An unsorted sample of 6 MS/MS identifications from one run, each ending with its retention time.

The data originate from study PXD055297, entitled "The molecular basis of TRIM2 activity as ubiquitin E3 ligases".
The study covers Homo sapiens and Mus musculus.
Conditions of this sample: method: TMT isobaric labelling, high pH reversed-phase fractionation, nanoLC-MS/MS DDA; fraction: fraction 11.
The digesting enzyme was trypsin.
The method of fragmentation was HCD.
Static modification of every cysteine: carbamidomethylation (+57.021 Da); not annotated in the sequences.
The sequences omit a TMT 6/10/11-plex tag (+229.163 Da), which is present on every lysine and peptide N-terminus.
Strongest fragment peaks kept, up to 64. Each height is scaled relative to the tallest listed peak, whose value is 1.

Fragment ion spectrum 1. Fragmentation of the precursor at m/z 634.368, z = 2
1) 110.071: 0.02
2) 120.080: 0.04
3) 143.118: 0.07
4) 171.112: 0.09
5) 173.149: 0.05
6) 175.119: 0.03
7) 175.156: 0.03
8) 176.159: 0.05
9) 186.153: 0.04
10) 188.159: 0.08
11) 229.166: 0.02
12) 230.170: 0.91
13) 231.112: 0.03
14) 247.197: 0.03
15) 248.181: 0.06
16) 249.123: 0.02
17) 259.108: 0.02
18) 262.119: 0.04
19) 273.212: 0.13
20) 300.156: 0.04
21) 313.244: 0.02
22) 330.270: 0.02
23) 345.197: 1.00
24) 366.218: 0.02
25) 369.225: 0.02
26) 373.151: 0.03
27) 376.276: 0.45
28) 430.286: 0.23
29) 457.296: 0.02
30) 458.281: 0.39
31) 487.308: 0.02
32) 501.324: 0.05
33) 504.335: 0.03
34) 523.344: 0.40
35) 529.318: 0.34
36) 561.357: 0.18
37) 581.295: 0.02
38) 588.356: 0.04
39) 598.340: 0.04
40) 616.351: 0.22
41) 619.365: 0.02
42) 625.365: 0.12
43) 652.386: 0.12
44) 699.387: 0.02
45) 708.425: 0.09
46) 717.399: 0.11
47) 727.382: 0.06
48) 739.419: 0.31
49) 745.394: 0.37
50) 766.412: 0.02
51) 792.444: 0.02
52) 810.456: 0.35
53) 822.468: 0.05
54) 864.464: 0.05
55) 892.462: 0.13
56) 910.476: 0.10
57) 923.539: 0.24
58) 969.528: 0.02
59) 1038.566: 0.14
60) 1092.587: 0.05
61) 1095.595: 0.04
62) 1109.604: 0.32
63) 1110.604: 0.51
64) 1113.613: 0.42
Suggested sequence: DIASEFK
Confidence: 0.90
Lower-ranked matches: DLASEFK (0.05)
Fragment ions, taking the likeliest candidate:
376.276: y1
523.344: y2
652.386: y3
739.419: y4
810.456: y5
923.539: y6
345.197: b1
458.281: b2
529.318: b3
616.351: b4
745.394: b5
892.462: b6
792.444: y5-H2O
598.340: b4-H2O
727.382: b5-H2O
430.286: a2
501.324: a3
588.356: a4
717.399: a5
864.464: a6
625.365: p-H2O²⁺
120.080: F immonium
230.170: intact tag
Elution time: 54.3 minutes

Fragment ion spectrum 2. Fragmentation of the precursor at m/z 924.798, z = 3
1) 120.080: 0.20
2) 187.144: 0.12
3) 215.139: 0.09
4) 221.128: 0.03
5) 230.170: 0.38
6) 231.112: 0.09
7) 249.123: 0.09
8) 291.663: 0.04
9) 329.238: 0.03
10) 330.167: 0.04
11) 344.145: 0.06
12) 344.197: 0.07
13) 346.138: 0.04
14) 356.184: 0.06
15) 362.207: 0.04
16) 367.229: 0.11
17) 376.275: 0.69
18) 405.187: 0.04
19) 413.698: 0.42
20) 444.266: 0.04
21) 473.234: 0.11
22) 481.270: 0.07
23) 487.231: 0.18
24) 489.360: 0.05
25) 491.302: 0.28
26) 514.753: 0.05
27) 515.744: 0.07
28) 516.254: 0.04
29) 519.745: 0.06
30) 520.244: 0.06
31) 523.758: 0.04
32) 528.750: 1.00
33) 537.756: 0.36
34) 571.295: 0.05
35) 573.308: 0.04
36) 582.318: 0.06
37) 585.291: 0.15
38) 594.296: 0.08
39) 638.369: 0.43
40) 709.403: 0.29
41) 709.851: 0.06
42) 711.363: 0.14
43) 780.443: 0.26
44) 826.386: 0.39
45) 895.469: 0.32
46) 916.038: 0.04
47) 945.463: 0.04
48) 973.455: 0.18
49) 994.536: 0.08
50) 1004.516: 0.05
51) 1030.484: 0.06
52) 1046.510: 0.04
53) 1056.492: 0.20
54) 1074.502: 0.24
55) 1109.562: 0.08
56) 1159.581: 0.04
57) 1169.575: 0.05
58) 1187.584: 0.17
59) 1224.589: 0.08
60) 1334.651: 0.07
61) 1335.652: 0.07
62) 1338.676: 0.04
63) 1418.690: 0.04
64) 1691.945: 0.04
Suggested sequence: HNTEDFTLFTLDDVDAAFDK
Confidence: 0.99
Lower-ranked matches: none
Fragment ions:
376.275: y1
491.302: y2
638.369: y3
709.403: y4
780.443: y5
895.469: y6
994.536: y7
1109.562: y8
1224.589: y9
367.229: b1
481.270: b2
582.318: b3
291.663: b3²⁺
711.363: b4
356.184: b4²⁺
826.386: b5
413.698: b5²⁺
973.455: b6
487.231: b6²⁺
1074.502: b7
537.756: b7²⁺
1187.584: b8
594.296: b8²⁺
1334.651: b9
405.187: b5-NH3²⁺
1056.492: b7-H2O
528.750: b7-H2O²⁺
1169.575: b8-H2O
585.291: b8-H2O²⁺
945.463: a6
1046.510: a7
187.144: TL-CO internal
215.139: TL internal
221.128: FT-CO internal
231.112: FT-H2O internal
249.123: FT internal
330.167: TLD internal
344.145: LDD internal
344.197: FTL-H2O internal
362.207: FTL internal
120.080: F immonium
230.170: intact tag
1335.652: b9 isotope
Elution time: 87.0 minutes

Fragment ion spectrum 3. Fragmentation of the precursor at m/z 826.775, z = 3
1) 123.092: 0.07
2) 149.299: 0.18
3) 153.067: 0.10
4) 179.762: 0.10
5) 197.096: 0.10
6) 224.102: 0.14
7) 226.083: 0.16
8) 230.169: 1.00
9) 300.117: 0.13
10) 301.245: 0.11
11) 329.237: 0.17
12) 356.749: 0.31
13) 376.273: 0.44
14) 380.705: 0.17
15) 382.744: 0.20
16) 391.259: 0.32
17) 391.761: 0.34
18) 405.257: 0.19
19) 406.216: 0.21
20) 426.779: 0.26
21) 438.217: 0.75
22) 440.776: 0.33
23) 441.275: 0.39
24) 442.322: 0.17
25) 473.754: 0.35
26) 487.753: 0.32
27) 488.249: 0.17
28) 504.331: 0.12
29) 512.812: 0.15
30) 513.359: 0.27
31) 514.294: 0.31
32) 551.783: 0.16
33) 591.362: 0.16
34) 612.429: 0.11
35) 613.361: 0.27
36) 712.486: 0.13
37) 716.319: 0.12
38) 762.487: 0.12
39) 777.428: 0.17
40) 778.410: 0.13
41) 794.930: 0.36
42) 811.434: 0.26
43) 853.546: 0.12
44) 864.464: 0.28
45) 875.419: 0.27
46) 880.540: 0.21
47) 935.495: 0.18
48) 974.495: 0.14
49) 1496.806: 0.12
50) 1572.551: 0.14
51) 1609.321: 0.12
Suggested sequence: VIAVM(ox)NAVEENQASGESQK
Confidence: 0.90
Lower-ranked matches: none
Fragment ions:
376.273: y1
504.331: y2
591.362: y3
777.428: y5
864.464: y6
935.495: y7
329.237: b1
442.322: b2
513.359: b3
612.429: b4
380.705: y5-NH3²⁺
880.540: b7-CH4SO
301.245: a1
230.169: intact tag
Elution time: 39.3 minutes

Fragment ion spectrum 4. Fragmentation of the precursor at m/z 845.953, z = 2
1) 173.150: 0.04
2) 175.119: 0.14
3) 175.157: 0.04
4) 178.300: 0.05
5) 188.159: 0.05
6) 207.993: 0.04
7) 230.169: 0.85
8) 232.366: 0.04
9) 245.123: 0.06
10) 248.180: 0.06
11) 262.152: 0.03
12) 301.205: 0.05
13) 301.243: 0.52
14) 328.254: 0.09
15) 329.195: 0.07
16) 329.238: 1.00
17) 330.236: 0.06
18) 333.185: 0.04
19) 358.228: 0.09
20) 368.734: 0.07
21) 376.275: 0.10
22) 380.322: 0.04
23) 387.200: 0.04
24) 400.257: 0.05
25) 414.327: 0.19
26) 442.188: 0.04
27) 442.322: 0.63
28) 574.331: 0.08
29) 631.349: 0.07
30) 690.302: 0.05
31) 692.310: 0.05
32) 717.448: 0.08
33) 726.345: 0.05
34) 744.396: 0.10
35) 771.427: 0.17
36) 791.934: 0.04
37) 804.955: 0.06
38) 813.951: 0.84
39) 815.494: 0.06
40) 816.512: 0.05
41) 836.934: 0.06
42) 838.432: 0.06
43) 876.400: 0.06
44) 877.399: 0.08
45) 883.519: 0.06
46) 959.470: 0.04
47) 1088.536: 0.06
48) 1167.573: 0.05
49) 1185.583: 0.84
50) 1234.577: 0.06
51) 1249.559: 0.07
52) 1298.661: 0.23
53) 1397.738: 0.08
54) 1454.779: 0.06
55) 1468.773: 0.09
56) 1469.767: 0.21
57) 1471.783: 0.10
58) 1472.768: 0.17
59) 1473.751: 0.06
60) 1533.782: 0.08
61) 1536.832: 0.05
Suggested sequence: VIPSQESM(ox)QLASR
Confidence: 0.99
Lower-ranked matches: none
Fragment ions:
175.119: y1
262.152: y2
333.185: y3
574.331: y5
1249.559: y11
329.238: b1
442.322: b2
883.519: b6
245.123: y2-NH3
744.396: y7-CH4SO
1088.536: y10-CH4SO
1185.583: y11-CH4SO
1298.661: y12-CH4SO
301.243: a1
414.327: a2
813.951: p-CH4SO²⁺
836.934: p-H2O²⁺
230.169: intact tag
Elution time: 42.6 minutes

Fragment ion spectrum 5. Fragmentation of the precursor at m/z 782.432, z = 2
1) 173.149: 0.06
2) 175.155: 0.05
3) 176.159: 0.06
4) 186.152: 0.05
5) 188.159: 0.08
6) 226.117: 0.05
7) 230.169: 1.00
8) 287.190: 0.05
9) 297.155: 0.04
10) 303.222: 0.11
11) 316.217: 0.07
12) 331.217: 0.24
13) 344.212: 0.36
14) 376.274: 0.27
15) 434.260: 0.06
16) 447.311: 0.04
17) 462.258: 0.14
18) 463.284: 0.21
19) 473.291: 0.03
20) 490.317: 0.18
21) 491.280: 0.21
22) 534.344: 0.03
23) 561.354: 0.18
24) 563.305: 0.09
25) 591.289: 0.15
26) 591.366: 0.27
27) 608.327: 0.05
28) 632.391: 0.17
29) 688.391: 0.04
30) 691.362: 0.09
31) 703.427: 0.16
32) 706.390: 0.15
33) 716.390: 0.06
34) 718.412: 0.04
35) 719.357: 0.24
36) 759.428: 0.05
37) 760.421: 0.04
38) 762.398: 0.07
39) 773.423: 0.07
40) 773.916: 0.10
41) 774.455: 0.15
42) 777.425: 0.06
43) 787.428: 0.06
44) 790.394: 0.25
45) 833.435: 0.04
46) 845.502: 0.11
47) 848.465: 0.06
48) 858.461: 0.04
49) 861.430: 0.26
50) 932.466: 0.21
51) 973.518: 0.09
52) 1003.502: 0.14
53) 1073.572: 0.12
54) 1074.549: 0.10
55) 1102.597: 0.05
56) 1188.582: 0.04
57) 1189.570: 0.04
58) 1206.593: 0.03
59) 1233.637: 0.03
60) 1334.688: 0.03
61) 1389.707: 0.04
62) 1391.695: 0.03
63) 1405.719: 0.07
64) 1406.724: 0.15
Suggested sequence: TMEQAAAAANK
Confidence: 0.99
Lower-ranked matches: none
Fragment ions:
376.274: y1
490.317: y2
561.354: y3
632.391: y4
703.427: y5
845.502: y7
1102.597: y9
1233.637: y10
331.217: b1
462.258: b2
719.357: b4
790.394: b5
861.430: b6
932.466: b7
1003.502: b8
1074.549: b9
1188.582: b10
473.291: y2-NH3
303.222: a1
434.260: a2
563.305: a3
691.362: a4
762.398: a5
833.435: a6
773.423: p-H2O²⁺
773.916: p-NH3²⁺
230.169: intact tag
Elution time: 35.6 minutes

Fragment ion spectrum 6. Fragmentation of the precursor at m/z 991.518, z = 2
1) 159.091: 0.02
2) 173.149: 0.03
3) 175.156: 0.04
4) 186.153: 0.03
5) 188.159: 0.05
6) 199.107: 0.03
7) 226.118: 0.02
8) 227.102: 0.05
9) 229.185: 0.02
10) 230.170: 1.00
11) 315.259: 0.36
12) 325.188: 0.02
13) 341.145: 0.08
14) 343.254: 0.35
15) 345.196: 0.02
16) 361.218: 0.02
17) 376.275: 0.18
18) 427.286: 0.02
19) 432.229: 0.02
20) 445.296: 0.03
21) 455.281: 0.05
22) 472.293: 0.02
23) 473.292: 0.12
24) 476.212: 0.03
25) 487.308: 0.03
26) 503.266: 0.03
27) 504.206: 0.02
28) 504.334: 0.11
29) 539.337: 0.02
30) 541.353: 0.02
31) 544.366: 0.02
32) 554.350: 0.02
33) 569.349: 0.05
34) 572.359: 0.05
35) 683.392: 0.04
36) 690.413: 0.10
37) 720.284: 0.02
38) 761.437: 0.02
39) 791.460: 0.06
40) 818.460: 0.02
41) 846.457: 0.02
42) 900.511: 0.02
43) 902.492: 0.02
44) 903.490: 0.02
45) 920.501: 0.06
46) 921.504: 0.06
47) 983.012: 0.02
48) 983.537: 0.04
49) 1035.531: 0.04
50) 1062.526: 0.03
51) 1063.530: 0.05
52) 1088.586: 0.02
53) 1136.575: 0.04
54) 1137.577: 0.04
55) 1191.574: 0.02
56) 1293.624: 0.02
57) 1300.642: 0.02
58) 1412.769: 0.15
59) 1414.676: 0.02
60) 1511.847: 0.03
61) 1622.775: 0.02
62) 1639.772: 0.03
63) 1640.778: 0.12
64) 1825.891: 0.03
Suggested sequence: LPENYTDETWQK
Confidence: 0.99
Lower-ranked matches: none
Fragment ions:
376.275: y1
504.334: y2
690.413: y3
791.460: y4
920.501: y5
1035.531: y6
1136.575: y7
1639.772: y11
343.254: b1
569.349: b3
683.392: b4
846.457: b5
1062.526: b7
1191.574: b8
487.308: y2-NH3
902.492: y5-H2O
315.259: a1
541.353: a3
818.460: a5
341.145: PEN internal
504.206: PENY internal
720.284: PENYTD internal
159.091: W immonium
230.170: intact tag
903.490: y5-H2O isotope
921.504: y5 isotope
1137.577: y7 isotope
Elution time: 62.9 minutes